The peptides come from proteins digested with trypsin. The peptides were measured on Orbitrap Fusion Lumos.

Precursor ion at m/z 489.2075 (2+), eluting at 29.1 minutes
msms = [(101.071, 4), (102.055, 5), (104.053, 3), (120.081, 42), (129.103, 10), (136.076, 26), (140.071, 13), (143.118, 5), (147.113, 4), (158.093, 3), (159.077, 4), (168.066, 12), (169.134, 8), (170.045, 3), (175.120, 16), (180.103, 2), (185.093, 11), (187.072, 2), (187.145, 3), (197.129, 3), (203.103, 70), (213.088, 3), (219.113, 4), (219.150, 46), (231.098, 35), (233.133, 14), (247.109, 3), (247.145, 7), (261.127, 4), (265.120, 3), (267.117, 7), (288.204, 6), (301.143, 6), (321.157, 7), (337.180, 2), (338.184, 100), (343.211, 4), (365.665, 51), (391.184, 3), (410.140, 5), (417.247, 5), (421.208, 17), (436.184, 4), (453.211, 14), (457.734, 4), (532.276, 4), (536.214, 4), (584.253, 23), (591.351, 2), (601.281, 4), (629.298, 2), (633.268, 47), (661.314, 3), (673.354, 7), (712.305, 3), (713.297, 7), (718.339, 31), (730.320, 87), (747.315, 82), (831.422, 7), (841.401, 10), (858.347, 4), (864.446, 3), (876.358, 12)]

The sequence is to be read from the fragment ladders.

The precursor is at m/z 489.2075, its charge is 2+, and its neutral mass is 976.400 Da.

y ions read from the C-terminal end; the starting point is water plus a proton (19.018):
y1 175.120: +156.102 = R
y2 338.184: +163.064 = Y
y3 453.211: +115.027 = D
y4 584.253: +131.042 = M
y5 747.315: +163.062 = Y
y6 876.358: +129.043 = E
From the end of the y ladder to the whole peptide (MH+): 101.05 = T

The peptide that matches is TEYMDYR, with a calculated mass of 976.396 Da.

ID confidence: 99%
Ions assigned:
imm E: 102.055
imm M: 104.053
imm Y: 136.076
y1-NH3: 158.093
y1: 175.120
a2: 203.103
b2-H2O: 213.088
b2: 231.098
y2-NH3: 321.157
y2: 338.184
internal YMD: 410.140
y3-NH3: 436.184
y3: 453.211
y4: 584.253
y5: 747.315
y6-H2O: 858.347
y6: 876.358
Another precursor seems to contribute: M(+15.99)LGEDELR, 2+, precursor 489.73. Ions: b2 261.127, y2 288.204, y3 417.247, y4 532.276, y5 661.314, y6 718.339, y7 831.422